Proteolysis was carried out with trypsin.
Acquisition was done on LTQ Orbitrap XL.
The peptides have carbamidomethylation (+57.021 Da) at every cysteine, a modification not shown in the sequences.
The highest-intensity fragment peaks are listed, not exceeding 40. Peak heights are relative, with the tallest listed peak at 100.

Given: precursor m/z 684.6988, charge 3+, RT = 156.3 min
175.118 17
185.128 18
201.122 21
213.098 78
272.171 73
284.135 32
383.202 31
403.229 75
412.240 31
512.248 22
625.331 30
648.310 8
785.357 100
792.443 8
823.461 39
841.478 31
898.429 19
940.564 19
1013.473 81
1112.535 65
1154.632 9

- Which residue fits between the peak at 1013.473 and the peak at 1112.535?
  The match is valine (V): gap 99.062, residue mass 99.068.

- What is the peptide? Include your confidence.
  LAKPAATSTVVDICLEVAHG (0.99)

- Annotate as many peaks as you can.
  185.128: b2; 201.122: int. TV; 213.098: y2; 284.135: y3; 383.202: y4; 412.240: b9-18^2; 512.248: y5; 625.331: y6; 785.357: y7; 823.461: b9-18; 841.478: b9; 898.429: y8; 1013.473: y9; 1112.535: y10; 1154.632: b12